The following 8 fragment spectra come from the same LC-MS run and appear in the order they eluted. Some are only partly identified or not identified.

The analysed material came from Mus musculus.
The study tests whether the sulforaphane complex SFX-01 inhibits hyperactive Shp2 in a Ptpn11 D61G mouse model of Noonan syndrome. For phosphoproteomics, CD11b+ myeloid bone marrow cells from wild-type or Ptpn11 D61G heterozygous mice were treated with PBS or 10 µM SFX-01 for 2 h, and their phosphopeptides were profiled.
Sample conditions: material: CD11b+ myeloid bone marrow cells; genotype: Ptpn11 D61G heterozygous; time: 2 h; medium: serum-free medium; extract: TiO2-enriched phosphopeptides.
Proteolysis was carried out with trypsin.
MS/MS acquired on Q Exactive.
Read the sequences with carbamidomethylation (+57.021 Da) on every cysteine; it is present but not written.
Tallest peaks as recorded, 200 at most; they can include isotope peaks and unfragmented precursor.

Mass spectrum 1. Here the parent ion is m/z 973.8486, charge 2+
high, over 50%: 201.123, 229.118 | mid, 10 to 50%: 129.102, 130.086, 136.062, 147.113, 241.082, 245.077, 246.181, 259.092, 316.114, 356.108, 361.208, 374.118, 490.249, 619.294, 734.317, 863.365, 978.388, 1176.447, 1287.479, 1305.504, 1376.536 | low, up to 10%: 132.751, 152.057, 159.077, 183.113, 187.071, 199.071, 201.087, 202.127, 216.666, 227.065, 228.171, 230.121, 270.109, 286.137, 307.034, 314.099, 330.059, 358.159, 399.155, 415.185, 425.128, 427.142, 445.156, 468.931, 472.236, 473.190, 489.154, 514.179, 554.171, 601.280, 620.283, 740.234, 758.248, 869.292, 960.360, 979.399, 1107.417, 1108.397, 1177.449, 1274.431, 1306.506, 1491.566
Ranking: {"VEEDAES(+79.97)EDEDEEDVK": 0.99}
Mods: phosphorylation on S7; Chemical formula: C73H112N17O43P; Share of listed intensity explained: 81%; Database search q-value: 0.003; Source protein: Nucleophosmin (Npm1, Q61937); Measured neutral mass: 1945.683 Da
Fragment annotation:
ion	m/z
y1-H2O	129.10
y1-NH3	130.09
y1	147.11
DA-CO internal	159.08
DA internal	187.07
AE internal	201.09
a2	201.12
a2 M+1	202.13
ED-H2O internal	227.07
y2-H2O	228.17
b2	229.12
b2 M+1	230.12
EE-H2O internal	241.08
ED internal	245.08
y2	246.18
EE internal	259.09
EDA internal	316.11
EED-H2O internal	356.11
b3	358.16
y3	361.21
EED internal	374.12
EEDA internal	445.16
y4-H2O	472.24
b4	473.19
y4	490.25
y5-H2O	601.28
y5	619.29
y6	734.32
y7	863.37
y8	978.39
y8 M+1	979.40
y10-H3PO4	1176.45
y10-H3PO4 M+1	1177.45
y10	1274.43
y11-H3PO4	1305.50
y11-H3PO4 M+1	1306.51
y12-H3PO4	1376.54
y13-H3PO4	1491.57

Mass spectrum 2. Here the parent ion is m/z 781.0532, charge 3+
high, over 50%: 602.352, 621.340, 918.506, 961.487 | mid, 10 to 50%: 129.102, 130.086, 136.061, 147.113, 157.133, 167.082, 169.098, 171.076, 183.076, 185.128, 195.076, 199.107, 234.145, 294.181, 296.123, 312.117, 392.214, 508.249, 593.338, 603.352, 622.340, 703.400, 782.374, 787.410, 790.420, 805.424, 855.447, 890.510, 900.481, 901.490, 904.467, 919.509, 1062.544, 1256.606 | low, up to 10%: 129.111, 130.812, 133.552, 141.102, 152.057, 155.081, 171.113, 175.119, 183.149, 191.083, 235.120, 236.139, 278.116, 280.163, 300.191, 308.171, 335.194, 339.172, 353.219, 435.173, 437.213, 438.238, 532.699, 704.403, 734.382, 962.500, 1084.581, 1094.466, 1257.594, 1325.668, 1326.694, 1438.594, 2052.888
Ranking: {"IAEGLHPSLPS(+79.97)PTGNSTPLGTSK": 0.99}
Mods: phosphorylation on S11; Chemical formula: C98H162N27O37P; Share of listed intensity explained: 62%; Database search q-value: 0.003; Source protein: TBC1 domain family member 10B (Tbc1d10b, Q8BHL3); Measured neutral mass: 2340.138 Da
Fragment annotation:
ion	m/z
y1-H2O	129.10
y1-NH3	130.09
y1	147.11
a2	157.13
GL internal	171.11
b2	185.13
PT internal	199.11
y2	234.15
HP internal	235.12
GLH internal	308.17
y3	335.19
y4	392.21
EGLH internal	437.21
a6	593.34
y6	602.35
y6 M+1	603.35
b6	621.34
b6 M+1	622.34
y7	703.40
y7 M+1	704.40
b8-H2O	787.41
b8	805.42
a9	890.51
y9	904.47
b9	918.51
b9 M+1	919.51
y10	961.49
y11	1062.54
b11-H3PO4	1084.58
y14-H3PO4	1325.67

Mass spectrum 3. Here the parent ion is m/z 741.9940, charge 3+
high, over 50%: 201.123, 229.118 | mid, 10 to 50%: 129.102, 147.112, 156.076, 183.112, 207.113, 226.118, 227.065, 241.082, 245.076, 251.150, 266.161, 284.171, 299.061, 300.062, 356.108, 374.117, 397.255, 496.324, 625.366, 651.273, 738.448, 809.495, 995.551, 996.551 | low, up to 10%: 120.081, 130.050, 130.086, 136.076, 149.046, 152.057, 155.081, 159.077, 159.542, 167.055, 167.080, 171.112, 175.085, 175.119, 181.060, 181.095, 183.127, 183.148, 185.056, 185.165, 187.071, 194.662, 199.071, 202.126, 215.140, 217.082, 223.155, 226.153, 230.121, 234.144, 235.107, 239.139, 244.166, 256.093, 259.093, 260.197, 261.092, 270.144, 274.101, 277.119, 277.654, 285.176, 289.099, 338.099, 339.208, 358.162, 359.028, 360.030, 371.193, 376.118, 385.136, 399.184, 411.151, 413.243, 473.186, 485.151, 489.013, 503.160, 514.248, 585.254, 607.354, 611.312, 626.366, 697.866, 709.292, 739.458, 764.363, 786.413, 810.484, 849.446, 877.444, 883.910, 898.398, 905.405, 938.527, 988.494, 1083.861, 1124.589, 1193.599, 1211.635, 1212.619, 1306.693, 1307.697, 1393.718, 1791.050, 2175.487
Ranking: {"VEEDEMSLS(+79.97)EGEAIEVIHK": 0.65, "VEEDEMS(+79.97)LSEGEAIEVIHK": 0.35}
Source protein: Neutrophil cytosol factor 1 (Ncf1, Q09014); Measured neutral mass: 2222.960 Da
Fragment annotation, taking the likeliest candidate:
ion	m/z
y1-H2O	129.10
y1-NH3	130.09
y1	147.11
EG-CO internal	159.08
EG internal	187.07
a2	201.12
a2 M+1	202.13
ED-CO internal	217.08
IH-CO internal	223.16
ED-H2O internal	227.07
b2	229.12
b2 M+1	230.12
EE-H2O internal	241.08
ED internal	245.08
IH internal	251.15
EE internal	259.09
EM internal	261.09
y2-H2O	266.16
y2	284.17
y2 M+1	285.18
EED-H2O internal	356.11
b3	358.16
GEAI internal	371.19
EED internal	374.12
DEM internal	376.12
y3	397.26
b4	473.19
y4	496.32
EEDE internal	503.16
y5-H2O	607.35
y5	625.37
y5 M+1	626.37
y6	738.45
y6 M+1	739.46
y8	938.53
y9	995.55
y9 M+1	996.55
y10	1124.59
y12-H3PO4	1306.69
y12-H3PO4 M+1	1307.70
y13-H3PO4	1393.72

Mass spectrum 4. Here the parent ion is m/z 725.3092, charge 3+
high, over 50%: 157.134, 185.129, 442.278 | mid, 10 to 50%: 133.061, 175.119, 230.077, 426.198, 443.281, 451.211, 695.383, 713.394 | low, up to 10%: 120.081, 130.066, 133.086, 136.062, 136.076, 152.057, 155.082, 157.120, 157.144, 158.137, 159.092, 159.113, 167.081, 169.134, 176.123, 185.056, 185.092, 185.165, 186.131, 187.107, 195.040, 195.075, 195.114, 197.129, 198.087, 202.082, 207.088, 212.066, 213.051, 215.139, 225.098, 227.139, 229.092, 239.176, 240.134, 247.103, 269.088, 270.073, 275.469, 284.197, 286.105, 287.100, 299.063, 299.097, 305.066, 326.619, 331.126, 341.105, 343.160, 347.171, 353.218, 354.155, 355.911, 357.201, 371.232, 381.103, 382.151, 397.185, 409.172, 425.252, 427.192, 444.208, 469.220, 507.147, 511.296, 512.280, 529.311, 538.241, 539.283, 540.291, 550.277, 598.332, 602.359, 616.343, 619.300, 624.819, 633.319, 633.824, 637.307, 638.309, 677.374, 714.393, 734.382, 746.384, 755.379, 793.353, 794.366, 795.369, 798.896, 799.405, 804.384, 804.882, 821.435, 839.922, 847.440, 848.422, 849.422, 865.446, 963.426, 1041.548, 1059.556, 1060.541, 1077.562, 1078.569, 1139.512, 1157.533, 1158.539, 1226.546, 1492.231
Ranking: {"AIVSPFHS(+79.97)PPS(+79.97)T(+79.97)PSSPGIR": 0.35, "AIVS(+79.97)PFHS(+79.97)PPST(+79.97)PSSPGIR": 0.30, "AIVS(+79.97)PFHS(+79.97)PPS(+79.97)TPSSPGIR": 0.20, "AIVS(+79.97)PFHSPPS(+79.97)T(+79.97)PSSPGIR": 0.05}
Source protein: CapZ-interacting protein (Rcsd1, Q3UZA1); Measured neutral mass: 2172.906 Da
Fragment annotation, taking the likeliest candidate:
ion	m/z
immonium F	120.08
PG internal	155.08
a2	157.13
a2 M+1	158.14
VS-CO internal	159.11
SP-H2O internal	167.08
y1	175.12
y1 M+1	176.12
SP internal	185.09
b2	185.13
b2 M+1	186.13
VS internal	187.11
PP internal	195.11
b3	284.20
HS(+79.97) internal	305.07
b4-H2O	353.22
y7++	357.20
b4	371.23
y4-NH3	425.25
PSSPG internal	426.20
y4	442.28
y4 M+1	443.28
SPFH internal	469.22
y5-H2O	511.30
y5-NH3	512.28
y5	529.31
PSSPGI internal	539.28
PSSPGI internal M+1	540.29
y6-H2O	598.33
y6	616.34
y7-H2O	695.38
y7	713.39
y7 M+1	714.39
b8-H3PO4	821.44
y9-H3PO4	963.43
y11-H3PO4	1157.53
y11-H3PO4 M+1	1158.54

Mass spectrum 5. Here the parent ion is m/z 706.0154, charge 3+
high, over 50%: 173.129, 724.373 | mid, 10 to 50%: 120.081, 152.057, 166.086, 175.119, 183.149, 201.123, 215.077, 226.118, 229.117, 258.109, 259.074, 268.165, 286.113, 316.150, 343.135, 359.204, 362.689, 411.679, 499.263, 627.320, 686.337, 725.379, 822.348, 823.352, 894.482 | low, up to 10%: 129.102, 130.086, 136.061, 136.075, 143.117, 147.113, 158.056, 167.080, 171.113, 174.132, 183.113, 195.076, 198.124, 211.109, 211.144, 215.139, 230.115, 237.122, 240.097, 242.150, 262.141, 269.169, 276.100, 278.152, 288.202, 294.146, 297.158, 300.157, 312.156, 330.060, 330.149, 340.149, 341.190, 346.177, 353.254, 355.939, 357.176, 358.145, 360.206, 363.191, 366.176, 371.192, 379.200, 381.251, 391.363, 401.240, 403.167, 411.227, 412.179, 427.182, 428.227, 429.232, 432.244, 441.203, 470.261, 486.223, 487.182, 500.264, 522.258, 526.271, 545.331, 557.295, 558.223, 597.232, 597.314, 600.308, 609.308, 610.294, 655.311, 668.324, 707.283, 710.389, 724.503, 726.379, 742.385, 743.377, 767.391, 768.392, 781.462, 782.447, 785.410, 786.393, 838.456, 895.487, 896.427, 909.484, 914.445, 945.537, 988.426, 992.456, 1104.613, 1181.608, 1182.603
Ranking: {"SLDLQEVEPLGLPQAS(+79.97)PSR": 0.99}
Mods: phosphorylation on S16; Chemical formula: C88H147N24O34P; Share of listed intensity explained: 68%; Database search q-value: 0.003; Source protein: Enhancer of mRNA-decapping protein 4 (Edc4, Q3UJB9); Measured neutral mass: 2115.024 Da
Fragment annotation:
ion	m/z
LG-CO internal	143.12
LG internal	171.11
a2	173.13
a2 M+1	174.13
y1	175.12
b2-H2O	183.11
PL-CO internal	183.15
PQ-CO internal	198.12
b2	201.12
PL internal	211.14
PQ internal	226.12
LD internal	229.12
QE-CO internal	230.12
QE-H2O internal	240.10
LQ internal	242.15
QE internal	258.11
PLG internal	268.17
PLG internal M+1	269.17
PQA internal	297.16
b3	316.15
y3-H2O	341.19
DLQ internal	357.18
y3	359.20
y3 M+1	360.21
y7-H3PO4++	362.69
y7-H3PO4++ M+1	363.19
LQE internal	371.19
PLGL internal	381.25
a4	401.24
y7-NH3++	403.17
b4-H2O	411.23
y7++	411.68
y7++ M+1	412.18
y4-H3PO4	428.23
b4	429.23
LDLQ internal	470.26
DLQE internal	486.22
y5-H3PO4	499.26
y5-H3PO4 M+1	500.26
b5	557.30
y5	597.23
y6-H3PO4	627.32
b6-H2O	668.32
b6	686.34
y7-H3PO4	724.37
y7-H3PO4 M+1	725.38
y7-H3PO4 M+2	726.38
b7-H2O	767.39
b7	785.41
y7	822.35
y7 M+1	823.35
y9-H3PO4	894.48
y9-H3PO4 M+1	895.49
b8-H2O	896.43
y17-H3PO4++	909.48
b8	914.45
y9	992.46
y11-H3PO4	1104.61
b11	1181.61
b11 M+1	1182.60

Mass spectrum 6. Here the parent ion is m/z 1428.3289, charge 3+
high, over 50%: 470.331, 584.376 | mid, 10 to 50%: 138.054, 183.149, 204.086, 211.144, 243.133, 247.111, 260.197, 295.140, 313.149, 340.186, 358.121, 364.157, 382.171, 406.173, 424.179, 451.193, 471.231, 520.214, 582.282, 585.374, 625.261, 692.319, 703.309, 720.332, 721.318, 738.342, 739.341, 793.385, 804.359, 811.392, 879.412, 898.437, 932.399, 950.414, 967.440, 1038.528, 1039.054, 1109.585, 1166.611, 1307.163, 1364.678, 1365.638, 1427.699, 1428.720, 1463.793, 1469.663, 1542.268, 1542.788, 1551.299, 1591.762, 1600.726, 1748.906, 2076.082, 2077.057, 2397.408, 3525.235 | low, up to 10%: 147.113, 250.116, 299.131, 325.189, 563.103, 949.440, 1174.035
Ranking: {"SSS(+79.97)PTNSLTQPIEMPTLSSS(+79.97)PTEERPTVGPGQQDNPLLK selected as M+2": 0.20, "S(+79.97)SSPTNSLTQPIEMPTLSSS(+79.97)PTEERPTVGPGQQDNPLLK selected as M+2": 0.10, "SSS(+79.97)PTNSLTQPIEMPTLS(+79.97)SSPTEERPTVGPGQQDNPLLK selected as M+2": 0.10, "SSSPTNS(+79.97)LTQPIEMPTLSSS(+79.97)PTEERPTVGPGQQDNPLLK selected as M+2": 0.05, "another sequence or form": 0.55}
Measured neutral mass: 4281.965 Da (M+2 peak)
Fragment annotation, taking the likeliest candidate:
ion	m/z
y1	147.11
y2	260.20
PTN-H2O internal	295.14
PTN internal	313.15
PIE internal	340.19
y4	470.33
y5	584.38
y5 M+1	585.37
y19++	1038.53
y10	1109.59
y11	1166.61
y25++	1364.68
y14	1463.79
y28-H2O++	1542.27
y16	1748.91
y19	2076.08

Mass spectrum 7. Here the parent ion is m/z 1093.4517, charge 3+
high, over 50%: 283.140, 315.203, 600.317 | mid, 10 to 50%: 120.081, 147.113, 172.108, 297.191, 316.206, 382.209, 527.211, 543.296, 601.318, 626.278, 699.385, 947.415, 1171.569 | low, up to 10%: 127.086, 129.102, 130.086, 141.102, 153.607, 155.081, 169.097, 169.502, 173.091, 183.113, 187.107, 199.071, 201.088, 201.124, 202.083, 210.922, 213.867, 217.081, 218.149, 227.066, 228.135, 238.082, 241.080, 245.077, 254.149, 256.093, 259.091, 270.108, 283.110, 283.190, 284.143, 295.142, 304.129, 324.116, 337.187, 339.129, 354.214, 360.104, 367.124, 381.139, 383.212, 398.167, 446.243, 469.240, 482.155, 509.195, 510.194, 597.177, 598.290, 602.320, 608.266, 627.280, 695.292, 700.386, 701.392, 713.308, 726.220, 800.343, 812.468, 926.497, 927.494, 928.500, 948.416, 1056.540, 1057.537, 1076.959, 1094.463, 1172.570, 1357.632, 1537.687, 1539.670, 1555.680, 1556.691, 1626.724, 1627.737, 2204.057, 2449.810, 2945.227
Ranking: {"EDPGQVSSFFNSEEAES(+79.97)GEDEDIVGPMPAK selected as M+1": 0.85, "EDPGQVSSFFNS(+79.97)EEAESGEDEDIVGPMPAK selected as M+1": 0.15}
Mods: phosphorylation on S17; Chemical formula: C135H202N33O58PS; Share of listed intensity explained: 88%; Source protein: GPALPP motifs-containing protein 1 (Gpalpp1, Q69ZC8); Measured neutral mass: 3277.333 Da (M+1 peak)
Fragment annotation, taking the likeliest candidate:
ion	m/z
immonium F	120.08
PG-CO internal	127.09
y1-H2O	129.10
y1-NH3	130.09
PA-CO internal	141.10
y1	147.11
PG internal	155.08
PA internal	169.10
EA-CO internal	173.09
VS internal	187.11
EA internal	201.09
y2-NH3	201.12
NS internal	202.08
a2	217.08
y2	218.15
b2-H2O	227.07
QV internal	228.14
EE-H2O internal	241.08
b2	245.08
VGP internal	254.15
EE internal	259.09
DPG internal	270.11
PGQ internal	283.14
PGQ internal M+1	284.14
FF internal	295.14
y3-H2O	297.19
y3	315.20
y3 M+1	316.21
b3-H2O	324.12
DED internal	360.10
b4-H2O	381.14
PGQV internal	382.21
PGQV internal M+1	383.21
DPGQ internal	398.17
y4	446.24
PGQVS internal	469.24
b5-H2O	509.20
b5-H2O M+1	510.19
b5	527.21
y5	543.30
y6	600.32
y6 M+1	601.32
y6 M+2	602.32
b6-H2O	608.27
b6	626.28
b6 M+1	627.28
b7-H2O	695.29
y7	699.39
y7 M+1	700.39
y7 M+2	701.39
b7	713.31
b8	800.34
y8	812.47
y9	927.49
y9 M+1	928.50
b9	947.42
b9 M+1	948.42
y10	1056.54
y10 M+1	1057.54
y11	1171.57
y11 M+1	1172.57
y13	1357.63
y16-H3PO4	1626.72
y16-H3PO4 M+1	1627.74

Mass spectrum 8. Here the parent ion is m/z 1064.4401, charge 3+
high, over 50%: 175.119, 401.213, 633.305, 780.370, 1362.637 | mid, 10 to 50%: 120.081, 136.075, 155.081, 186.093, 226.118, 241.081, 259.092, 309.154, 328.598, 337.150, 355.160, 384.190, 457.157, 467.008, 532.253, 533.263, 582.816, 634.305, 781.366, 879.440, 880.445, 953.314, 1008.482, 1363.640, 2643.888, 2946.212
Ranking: {"SEPEDDIES(+79.97)PDYIEEPGAEEVFTMPER selected as M+1": 0.65, "S(+79.97)EPEDDIESPDYIEEPGAEEVFTMPER selected as M+1": 0.20, "another sequence or form": 0.15}
Source protein: NHS-like protein 2 (Nhsl2, B1AXH1); Measured neutral mass: 3190.298 Da (M+1 peak)
Fragment annotation, taking the likeliest candidate:
ion	m/z
immonium F	120.08
immonium Y	136.08
PG internal	155.08
y1	175.12
PGA internal	226.12
EE-H2O internal	241.08
EE internal	259.09
EPGA internal	355.16
y3-NH3	384.19
y3	401.21
PEDD internal	457.16
y4	532.25
y5	633.31
y5 M+1	634.31
y6	780.37
y7	879.44
y7 M+1	880.45
y8	1008.48
y12	1362.64
y12 M+1	1363.64